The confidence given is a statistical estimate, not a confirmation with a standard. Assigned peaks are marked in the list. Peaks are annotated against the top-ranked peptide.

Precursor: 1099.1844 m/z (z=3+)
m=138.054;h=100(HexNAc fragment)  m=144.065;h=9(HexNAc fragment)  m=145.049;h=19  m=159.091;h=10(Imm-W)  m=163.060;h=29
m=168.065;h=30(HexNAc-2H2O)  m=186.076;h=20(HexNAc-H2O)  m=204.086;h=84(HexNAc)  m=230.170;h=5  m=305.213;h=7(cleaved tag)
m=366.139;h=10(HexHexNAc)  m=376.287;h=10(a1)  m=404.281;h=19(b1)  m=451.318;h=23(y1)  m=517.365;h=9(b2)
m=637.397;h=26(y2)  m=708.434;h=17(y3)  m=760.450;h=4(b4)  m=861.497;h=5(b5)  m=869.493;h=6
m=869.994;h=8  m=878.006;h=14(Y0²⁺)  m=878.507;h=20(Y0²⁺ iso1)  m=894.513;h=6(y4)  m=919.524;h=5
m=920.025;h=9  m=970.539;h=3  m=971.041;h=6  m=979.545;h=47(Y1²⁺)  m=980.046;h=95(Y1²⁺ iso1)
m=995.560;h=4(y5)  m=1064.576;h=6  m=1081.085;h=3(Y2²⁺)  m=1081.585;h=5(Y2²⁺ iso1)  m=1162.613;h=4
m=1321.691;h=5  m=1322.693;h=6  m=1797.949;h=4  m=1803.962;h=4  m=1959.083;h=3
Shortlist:
  [+304.2071]-VIN[+1540.5285]ETWAWK[+304.2071]	0.90
Modified residues: a TMTpro tag on the N-terminus, an N-glycan of composition HexNAc2Hex7 on N3 and a TMTpro tag on K9; Elemental formula: C129[13C]14H225N17[15N]4O65; Mass error: +0.5 ppm; Observed mass: 3294.531 Da; Stretches of unproven order: N3-E4

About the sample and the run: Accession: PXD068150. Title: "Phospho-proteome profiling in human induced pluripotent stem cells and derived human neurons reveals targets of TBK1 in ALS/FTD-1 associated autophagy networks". Derived from Homo sapiens. Peptides were produced with trypsin as the protease. These are HCD spectra.